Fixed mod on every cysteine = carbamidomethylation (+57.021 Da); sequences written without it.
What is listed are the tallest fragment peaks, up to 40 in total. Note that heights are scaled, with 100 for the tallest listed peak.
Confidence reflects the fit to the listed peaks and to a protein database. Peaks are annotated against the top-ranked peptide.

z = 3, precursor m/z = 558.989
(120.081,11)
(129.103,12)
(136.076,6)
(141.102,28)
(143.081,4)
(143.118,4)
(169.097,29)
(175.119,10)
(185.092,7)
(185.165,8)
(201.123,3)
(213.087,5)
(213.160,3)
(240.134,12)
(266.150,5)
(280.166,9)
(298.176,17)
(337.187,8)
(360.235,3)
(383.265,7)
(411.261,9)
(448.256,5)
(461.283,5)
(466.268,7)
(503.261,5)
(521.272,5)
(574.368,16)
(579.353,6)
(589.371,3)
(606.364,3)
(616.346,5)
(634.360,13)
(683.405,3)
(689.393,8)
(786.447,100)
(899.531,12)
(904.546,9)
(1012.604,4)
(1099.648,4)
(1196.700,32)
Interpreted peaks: y7 786.447 | y11 1196.700 | internal-AP 169.097 | internal-AP-CO 141.102 | internal-PSL 298.176 | y5 574.368 | b3 240.134 | y8 899.531 | y1 175.119 | internal-PSL-H2O 280.166 | internal-PSLL 411.261 | internal-APAP 337.187 | y6 689.393 | internal-PAPSL 466.268 | internal-PS 185.092 | internal-PAPSLL 579.353 | y4 461.283 | internal-PD 213.087 | internal-PAPAPS 521.272 | internal-PAP 266.150 | y10 1099.648 | b2 143.081 | y3 360.235 | internal-SL 201.123
Top hit: AAPAPAPSLLPDLTGKR
Certainty: almost certain
Not ruled out: n/a
Formula: C75H127N21O22
Calculated mass: 1673.9465 Da
Matched intensity: 77%
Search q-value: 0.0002
Neutral mass: 1673.945 Da
Order not shown by the fragments: A4-A6, S8-L9, G15-K16

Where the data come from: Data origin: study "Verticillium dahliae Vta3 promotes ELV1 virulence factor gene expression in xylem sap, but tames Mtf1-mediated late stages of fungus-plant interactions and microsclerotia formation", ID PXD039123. The sample was obtained from Verticillium dahliae JR2. Digestion enzyme: trypsin. MS instrument: Q Exactive HF. These are deconvoluted peaks, so an ion of higher charge, the precursor included, can appear at its 1+ m/z.